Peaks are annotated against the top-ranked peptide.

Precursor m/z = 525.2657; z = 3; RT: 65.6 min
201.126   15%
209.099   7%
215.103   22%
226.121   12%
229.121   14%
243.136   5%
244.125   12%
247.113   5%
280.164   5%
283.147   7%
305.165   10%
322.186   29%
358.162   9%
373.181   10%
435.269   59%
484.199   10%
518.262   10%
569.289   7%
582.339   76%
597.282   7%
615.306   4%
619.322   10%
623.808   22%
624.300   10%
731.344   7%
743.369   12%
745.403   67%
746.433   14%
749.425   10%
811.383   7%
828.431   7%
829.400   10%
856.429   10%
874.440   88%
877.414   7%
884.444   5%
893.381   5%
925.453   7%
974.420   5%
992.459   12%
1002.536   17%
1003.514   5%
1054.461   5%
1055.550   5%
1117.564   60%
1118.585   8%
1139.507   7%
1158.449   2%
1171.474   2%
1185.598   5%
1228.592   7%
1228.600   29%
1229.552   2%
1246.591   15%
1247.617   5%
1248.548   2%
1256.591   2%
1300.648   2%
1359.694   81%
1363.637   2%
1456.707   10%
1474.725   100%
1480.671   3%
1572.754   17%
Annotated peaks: 322.186: y2 +FR | 435.269: y3 +L | 582.339: y4 +F | 745.403: y5 +Y | 874.440: y6 +E | 1002.536: y7 +K | 1117.564: y8 +D | 1246.591: y9 +E | 623.808: y9 2+ | 1359.694: y10 +L | 1474.725: y11 +D | 215.103: b2 +VD | 829.400: b7 | 992.459: b8 +Y | 1139.507: b9 +F | 305.165: y2-NH3 | 856.429: y6-H2O | 1228.600: y9-H2O | 615.306: y9-NH3 2+ | 1456.707: y11-H2O | 811.383: b7-H2O | 358.162: DLE internal
Likeliest peptide: VDLEDKEYFLFR (99%)
Molecular formula: C74H108N16O22 | Calculated monoisotopic mass: 1572.7824 Da | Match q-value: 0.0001 | Observed mass: 1572.775 Da | Order taken from the database: F11-R12

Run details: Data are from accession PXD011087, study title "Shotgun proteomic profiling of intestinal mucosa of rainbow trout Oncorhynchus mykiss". Material from Oncorhynchus mykiss was analysed. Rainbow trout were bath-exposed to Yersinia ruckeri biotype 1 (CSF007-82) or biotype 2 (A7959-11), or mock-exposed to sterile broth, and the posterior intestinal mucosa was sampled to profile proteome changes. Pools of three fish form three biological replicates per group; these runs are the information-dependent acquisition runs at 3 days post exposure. The sample: material: posterior intestinal mucosa; treatment: Yersinia ruckeri biotype 1 (CSF007-82) bath exposure; time: 3 days post exposure; extract: FASP tryptic digest. The sample was digested using trypsin. Source instrument: TripleTOF 5600.